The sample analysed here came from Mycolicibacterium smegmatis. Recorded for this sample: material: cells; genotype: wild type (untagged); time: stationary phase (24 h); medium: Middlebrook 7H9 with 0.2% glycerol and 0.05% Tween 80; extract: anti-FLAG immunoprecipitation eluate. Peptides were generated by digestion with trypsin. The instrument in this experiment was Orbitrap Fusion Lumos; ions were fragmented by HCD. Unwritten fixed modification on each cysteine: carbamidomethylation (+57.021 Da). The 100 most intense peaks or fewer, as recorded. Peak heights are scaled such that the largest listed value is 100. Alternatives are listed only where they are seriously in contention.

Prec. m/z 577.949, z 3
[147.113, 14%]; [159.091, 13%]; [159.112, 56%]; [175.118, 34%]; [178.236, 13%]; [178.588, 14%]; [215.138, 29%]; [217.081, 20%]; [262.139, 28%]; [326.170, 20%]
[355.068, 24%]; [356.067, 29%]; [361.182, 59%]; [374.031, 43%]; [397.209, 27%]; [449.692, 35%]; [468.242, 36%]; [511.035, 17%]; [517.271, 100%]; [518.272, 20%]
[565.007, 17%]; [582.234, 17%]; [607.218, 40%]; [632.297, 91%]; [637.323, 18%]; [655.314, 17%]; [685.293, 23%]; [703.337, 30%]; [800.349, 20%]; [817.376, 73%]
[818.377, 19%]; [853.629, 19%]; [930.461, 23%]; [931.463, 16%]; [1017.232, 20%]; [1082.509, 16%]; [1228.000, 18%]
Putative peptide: ELTAACGVLNADGVADR
ID confidence: 0.90
Elemental formula: C70H118N22O27S
Theoretical neutral mass: 1730.8257 Da
Bonds covered: 7 of 16
Protein: Alkyl hydroperoxide reductase C (MSMEG_4891, A0R1V9)
Location: 117-133
Protein's organism: Mycolicibacterium smegmatis
Order not fixed by the main ion series: E1-V8, G13-V14, A15-D16
Labelled peaks:
mz,ion
175.118,y1
215.138,a2
326.170,b3-H2O
361.182,y3
397.209,b4-H2O
468.242,b5-H2O
517.271,y5
518.272,y5 isotope
632.297,y6
685.293,b7-H2O
703.337,y7
800.349,y8-NH3
817.376,y8
818.377,y8 isotope
930.461,y9
931.463,y9 isotope